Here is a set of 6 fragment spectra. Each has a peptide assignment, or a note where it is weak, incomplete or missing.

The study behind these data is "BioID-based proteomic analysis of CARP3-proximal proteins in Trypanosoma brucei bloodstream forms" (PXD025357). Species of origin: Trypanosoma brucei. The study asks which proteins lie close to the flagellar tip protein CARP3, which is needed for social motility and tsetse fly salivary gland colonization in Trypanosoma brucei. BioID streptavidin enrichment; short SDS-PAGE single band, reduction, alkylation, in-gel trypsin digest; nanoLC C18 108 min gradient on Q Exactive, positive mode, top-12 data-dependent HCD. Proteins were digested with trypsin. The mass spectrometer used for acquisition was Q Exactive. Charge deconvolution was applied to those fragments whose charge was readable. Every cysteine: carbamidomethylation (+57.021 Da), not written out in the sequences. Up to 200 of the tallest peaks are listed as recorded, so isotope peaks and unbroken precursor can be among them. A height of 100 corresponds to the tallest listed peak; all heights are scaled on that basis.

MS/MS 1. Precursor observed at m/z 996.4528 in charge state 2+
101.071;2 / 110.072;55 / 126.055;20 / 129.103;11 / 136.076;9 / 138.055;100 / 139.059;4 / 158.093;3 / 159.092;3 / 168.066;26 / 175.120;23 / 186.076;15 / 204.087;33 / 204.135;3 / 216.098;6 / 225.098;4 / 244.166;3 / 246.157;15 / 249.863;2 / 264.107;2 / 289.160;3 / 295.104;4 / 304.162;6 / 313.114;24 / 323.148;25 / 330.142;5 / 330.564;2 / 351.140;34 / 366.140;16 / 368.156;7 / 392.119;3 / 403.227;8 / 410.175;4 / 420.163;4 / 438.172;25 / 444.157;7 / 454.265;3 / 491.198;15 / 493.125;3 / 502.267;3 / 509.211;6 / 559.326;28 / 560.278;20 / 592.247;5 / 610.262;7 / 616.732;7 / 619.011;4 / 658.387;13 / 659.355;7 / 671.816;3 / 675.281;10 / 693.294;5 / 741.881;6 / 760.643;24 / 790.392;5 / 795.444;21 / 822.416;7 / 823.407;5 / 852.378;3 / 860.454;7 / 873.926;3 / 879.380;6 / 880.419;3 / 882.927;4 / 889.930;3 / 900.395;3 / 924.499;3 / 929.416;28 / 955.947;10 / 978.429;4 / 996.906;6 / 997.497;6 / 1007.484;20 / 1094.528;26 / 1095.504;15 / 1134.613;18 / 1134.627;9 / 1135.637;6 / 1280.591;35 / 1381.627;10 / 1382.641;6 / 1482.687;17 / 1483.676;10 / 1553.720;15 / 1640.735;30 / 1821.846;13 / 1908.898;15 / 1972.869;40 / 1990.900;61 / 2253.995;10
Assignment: not identified

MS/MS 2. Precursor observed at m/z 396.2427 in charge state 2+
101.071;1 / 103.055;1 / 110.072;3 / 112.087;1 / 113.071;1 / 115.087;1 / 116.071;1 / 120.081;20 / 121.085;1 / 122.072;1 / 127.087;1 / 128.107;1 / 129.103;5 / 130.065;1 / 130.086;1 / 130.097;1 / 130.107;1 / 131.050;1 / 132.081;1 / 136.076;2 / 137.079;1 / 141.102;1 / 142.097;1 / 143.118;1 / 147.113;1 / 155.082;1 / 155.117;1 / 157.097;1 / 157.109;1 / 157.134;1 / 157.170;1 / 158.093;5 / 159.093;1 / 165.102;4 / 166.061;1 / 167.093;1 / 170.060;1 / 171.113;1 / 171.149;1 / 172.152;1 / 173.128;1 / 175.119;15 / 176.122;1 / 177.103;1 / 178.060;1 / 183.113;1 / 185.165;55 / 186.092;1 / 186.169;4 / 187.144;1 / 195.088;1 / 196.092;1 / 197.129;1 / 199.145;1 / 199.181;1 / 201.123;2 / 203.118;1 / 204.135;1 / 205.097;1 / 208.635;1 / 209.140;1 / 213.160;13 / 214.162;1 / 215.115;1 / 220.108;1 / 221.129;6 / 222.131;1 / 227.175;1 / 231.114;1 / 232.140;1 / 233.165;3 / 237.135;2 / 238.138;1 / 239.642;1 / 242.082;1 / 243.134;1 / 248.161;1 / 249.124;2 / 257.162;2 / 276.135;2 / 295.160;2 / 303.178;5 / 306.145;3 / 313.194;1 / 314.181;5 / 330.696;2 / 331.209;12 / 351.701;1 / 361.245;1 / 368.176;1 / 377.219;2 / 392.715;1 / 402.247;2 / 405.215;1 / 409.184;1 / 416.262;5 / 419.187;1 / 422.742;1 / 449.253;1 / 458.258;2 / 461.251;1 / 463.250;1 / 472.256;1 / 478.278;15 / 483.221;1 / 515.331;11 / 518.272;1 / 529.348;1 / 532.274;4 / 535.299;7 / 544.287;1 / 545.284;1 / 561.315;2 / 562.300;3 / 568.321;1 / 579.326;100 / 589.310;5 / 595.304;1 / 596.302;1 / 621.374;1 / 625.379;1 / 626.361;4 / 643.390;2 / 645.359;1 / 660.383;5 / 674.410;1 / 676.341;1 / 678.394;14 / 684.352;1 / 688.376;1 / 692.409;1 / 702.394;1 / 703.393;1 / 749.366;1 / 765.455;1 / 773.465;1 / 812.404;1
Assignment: LVTFGVR
Match probability: 95%
Formula: C37H62N10O9; Theoretical neutral mass: 790.4701 Da; Error: +0.9 ppm; Bonds covered: 5 of 6; Source protein: Flagellar attachment zone protein 1 conserved domain-containing protein (1F7.250, Q586D0); Species: Trypanosoma brucei
Explained peaks: y5 at 579.326; a2 at 185.165; F immonium at 120.081; y4 at 478.278; y1 at 175.119; y6 at 678.394; b2 at 213.160; y3 at 331.209; internal TF-CO at 221.129; y3-NH3 at 314.181; y1-NH3 at 158.093; internal GV-CO at 129.103; y6-H2O at 660.383; a2 iso1 at 186.169; internal TFG at 306.145; y5-NH3 at 562.300; y6-H2O++ at 330.696; internal TF at 249.124; internal VT at 201.123; y5-H2O at 561.315; y2-NH3 at 257.162; y4-NH3 at 461.251; R-NH3 immonium at 112.087; internal VT-CO at 173.128; internal GV at 157.097; internal VTFG at 405.215; F immonium iso1 at 121.085; b2 iso1 at 214.162; y1-H2O at 157.109; internal TF-H2O at 231.114; internal FG at 205.097; y4++ at 239.642; internal FG-CO at 177.103; internal TF-CO iso1 at 222.131; y1 iso1 at 176.122; internal VT-H2O at 183.113

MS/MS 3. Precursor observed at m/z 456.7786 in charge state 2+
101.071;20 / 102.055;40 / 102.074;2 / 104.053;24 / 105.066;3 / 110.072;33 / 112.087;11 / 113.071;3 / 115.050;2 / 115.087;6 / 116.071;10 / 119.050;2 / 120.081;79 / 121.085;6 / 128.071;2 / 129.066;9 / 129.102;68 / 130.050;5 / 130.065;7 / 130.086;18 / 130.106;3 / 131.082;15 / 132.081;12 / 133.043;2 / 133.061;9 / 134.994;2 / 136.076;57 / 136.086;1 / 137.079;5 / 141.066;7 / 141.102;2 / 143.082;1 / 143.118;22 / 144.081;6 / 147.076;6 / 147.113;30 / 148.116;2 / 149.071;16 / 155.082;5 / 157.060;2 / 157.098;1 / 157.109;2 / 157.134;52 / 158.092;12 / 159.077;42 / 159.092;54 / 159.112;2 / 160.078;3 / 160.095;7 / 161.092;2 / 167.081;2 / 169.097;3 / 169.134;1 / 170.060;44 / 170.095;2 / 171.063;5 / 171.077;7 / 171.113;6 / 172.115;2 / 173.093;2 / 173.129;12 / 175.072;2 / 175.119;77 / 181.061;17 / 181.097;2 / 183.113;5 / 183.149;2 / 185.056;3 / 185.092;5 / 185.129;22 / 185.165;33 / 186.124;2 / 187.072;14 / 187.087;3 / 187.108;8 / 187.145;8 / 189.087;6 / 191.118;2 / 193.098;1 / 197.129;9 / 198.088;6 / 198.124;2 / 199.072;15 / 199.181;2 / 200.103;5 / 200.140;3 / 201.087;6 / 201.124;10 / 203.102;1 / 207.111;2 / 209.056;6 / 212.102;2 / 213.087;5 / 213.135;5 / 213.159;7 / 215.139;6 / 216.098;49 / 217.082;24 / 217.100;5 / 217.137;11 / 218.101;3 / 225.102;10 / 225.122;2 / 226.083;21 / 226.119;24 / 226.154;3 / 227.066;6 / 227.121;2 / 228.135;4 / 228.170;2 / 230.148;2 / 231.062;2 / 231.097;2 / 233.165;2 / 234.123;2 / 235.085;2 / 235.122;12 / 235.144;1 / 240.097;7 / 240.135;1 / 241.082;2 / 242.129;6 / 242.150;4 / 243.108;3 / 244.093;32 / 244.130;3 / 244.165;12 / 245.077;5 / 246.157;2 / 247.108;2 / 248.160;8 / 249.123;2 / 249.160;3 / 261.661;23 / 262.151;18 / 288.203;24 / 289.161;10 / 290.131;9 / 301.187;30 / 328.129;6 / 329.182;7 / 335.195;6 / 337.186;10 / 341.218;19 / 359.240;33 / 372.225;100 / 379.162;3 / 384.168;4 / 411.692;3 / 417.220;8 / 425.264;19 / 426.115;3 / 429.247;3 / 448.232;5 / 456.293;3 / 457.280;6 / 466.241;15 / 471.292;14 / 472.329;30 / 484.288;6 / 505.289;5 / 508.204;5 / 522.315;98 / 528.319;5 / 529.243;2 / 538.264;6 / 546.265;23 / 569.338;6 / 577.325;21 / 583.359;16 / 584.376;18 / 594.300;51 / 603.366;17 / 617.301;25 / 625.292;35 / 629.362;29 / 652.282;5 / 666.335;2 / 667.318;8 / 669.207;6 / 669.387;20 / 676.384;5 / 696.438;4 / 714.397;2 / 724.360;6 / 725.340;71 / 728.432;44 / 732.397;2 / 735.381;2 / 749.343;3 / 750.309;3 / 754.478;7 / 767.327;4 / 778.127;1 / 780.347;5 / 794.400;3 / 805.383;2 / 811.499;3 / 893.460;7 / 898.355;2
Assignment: TGGIIVPQK
Match probability: 90%
Formula: C41H73N11O12; Theoretical neutral mass: 911.5440 Da; Error: -1.5 ppm; Bonds covered: 7 of 8; Source protein: Uncharacterized protein (Tb11.47.0007, Q387B0); Protein positions: 447-455; Species: Trypanosoma brucei
Explained peaks: y3 at 372.225; y1-H2O at 129.102; b3 at 216.098; b2 at 159.077; a4 at 301.187; y1 at 147.113; Q immonium at 101.071; y1-NH3 at 130.086; y5 at 584.376; a2 at 131.082; y4 at 471.292; b4 at 329.182; y7 at 754.478; b2-H2O at 141.066; b3-H2O at 198.088; b3 iso1 at 217.100; y8 at 811.499; b2 iso1 at 160.078; y1 iso1 at 148.116; Q immonium iso1 at 102.074

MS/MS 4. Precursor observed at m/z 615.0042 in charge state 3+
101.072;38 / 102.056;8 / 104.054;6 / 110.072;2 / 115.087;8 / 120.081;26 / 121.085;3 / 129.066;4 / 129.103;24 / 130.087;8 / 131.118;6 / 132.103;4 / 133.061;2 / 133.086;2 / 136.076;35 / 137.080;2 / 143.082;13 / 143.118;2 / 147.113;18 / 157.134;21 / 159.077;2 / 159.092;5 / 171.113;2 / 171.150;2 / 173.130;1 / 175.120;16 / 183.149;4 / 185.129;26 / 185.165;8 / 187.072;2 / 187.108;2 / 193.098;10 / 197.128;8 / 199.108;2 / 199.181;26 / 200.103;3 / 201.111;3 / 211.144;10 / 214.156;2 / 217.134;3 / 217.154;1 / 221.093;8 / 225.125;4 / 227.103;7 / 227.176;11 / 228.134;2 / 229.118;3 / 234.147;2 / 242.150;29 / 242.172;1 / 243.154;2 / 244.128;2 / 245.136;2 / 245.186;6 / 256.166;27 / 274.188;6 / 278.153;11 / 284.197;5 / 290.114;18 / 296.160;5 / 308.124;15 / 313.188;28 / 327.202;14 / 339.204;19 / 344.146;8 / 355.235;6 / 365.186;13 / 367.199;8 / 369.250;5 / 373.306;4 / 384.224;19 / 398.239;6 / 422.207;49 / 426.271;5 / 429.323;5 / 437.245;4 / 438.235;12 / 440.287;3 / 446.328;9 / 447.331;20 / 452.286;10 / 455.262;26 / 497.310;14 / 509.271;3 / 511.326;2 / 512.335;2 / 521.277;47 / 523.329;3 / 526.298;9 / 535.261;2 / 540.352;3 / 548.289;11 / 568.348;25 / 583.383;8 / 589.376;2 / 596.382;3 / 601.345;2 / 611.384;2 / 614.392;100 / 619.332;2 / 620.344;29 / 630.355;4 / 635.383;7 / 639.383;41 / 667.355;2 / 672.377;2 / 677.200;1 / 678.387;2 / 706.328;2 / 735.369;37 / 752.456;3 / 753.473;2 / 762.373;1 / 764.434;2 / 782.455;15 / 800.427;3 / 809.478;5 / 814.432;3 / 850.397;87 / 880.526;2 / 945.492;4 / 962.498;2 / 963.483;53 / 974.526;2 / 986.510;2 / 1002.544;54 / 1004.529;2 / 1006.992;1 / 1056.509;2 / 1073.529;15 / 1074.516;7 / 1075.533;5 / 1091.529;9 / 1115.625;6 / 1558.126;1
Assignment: no confident match

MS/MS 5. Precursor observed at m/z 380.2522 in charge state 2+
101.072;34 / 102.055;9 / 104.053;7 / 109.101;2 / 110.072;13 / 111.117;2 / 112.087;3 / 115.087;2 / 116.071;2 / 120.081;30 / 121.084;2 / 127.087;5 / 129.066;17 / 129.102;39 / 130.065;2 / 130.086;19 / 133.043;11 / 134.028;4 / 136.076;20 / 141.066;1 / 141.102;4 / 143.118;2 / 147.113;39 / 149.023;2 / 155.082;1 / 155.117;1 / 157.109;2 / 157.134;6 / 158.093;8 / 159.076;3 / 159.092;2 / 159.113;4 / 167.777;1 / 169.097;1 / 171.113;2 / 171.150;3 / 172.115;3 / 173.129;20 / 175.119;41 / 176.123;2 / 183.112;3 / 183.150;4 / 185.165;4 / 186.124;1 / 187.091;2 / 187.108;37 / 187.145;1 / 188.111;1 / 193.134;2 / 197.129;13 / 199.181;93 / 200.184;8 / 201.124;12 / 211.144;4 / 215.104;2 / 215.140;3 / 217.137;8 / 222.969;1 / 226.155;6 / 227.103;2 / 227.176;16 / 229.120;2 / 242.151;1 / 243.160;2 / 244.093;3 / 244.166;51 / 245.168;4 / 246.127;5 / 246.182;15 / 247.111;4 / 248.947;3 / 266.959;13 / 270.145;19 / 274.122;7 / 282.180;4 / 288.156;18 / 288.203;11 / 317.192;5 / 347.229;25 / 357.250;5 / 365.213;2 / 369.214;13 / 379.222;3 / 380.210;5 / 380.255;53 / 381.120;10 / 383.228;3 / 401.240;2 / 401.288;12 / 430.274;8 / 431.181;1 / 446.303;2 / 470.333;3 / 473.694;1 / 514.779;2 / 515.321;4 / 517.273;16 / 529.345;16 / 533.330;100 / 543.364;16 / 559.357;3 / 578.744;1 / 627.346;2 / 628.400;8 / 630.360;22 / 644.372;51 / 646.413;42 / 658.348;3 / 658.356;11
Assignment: LLSVTVK
Match probability: 95%
Formula: C35H66N8O10; Theoretical neutral mass: 758.4902 Da; Error: -0.5 ppm; Bonds covered: 6 of 6; Source protein: Proteasome regulatory non-ATP-ase subunit 2 (Tb11.01.0960, Q384A6); Protein positions: 619-625; Species: Trypanosoma brucei
Explained peaks: y5 at 533.330; a2 at 199.181; prec++ at 380.255; y6 at 646.413; y1-H2O at 129.102; y1 at 147.113; y3 at 347.229; y1-NH3 at 130.086; internal SVT-H2O at 270.145; internal SVT at 288.156; b2 at 227.176; y2 at 246.182; a2 iso1 at 200.184; y6-H2O at 628.400; y5-H2O at 515.321; y4-NH3++ at 215.140; y4 at 446.303; internal LSVT at 401.240

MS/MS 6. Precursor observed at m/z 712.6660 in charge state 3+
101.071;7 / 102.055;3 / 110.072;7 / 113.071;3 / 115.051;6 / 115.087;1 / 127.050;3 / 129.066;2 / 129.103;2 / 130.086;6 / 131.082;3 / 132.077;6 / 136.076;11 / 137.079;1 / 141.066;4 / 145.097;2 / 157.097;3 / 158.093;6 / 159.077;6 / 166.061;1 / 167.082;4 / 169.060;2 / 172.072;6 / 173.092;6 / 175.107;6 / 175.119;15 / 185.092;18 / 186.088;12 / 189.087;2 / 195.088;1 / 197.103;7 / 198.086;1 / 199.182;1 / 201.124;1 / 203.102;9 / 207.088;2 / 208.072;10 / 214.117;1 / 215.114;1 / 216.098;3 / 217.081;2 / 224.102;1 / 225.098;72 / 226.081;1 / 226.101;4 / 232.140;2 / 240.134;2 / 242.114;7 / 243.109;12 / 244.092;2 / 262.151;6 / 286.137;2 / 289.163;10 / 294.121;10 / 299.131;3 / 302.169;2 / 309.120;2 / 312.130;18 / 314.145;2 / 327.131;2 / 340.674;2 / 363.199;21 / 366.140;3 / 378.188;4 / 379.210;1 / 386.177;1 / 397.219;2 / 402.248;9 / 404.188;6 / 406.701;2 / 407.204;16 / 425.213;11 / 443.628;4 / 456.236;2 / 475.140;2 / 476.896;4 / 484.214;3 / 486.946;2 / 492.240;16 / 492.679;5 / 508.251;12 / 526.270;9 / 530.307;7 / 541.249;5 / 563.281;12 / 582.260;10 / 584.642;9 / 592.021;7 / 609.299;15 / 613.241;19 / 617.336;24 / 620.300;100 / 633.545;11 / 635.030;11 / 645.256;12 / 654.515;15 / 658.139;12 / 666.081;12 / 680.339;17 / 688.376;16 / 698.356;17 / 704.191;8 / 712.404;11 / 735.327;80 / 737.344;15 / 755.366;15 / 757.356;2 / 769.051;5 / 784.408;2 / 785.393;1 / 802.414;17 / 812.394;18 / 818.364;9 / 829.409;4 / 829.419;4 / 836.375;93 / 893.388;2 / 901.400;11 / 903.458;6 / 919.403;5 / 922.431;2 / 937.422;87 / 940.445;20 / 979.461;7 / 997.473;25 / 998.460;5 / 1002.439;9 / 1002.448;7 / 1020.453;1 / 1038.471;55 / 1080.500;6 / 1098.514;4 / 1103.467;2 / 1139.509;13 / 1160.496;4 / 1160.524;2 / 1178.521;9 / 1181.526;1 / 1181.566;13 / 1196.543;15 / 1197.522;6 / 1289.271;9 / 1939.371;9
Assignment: unidentified